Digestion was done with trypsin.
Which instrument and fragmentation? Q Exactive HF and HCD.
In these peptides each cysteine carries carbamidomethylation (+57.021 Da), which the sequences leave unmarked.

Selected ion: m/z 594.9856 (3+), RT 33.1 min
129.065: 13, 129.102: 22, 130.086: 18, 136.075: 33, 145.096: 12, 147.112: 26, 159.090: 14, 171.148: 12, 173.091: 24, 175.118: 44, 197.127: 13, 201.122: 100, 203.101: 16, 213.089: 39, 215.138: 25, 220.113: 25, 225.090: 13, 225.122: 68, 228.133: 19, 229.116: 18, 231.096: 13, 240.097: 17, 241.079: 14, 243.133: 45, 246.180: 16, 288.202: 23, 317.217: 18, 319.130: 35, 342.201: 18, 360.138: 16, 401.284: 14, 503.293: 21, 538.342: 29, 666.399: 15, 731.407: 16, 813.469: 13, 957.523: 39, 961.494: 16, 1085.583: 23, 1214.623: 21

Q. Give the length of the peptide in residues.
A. 15 residues in total.

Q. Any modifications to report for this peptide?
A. Yes, it has acetylation on the N-terminus.

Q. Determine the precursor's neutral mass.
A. 1781.935 Da, obtained as 3 × (m/z − 1.00728).

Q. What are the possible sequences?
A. [Acetyl]-SLVVQEQGSFQHILR (prob. 99%)

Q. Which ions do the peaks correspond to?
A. 175.118 -> y1, 215.138 -> a2, 225.122 -> b2-H2O, 243.133 -> b2, 288.202 -> y2, 342.201 -> b3, 401.284 -> y3, 538.342 -> y4, 666.399 -> y5, 813.469 -> y6, 957.523 -> y8, 1085.583 -> y9, 1214.623 -> y10

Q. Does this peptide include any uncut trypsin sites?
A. Zero.

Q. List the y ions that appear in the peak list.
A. y1, y2, y3, y4, y5, y6, y8, y9 and y10.

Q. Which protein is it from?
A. Small ribosomal subunit protein uS13A (RPS18A, P0CX55), residues 2 to 16.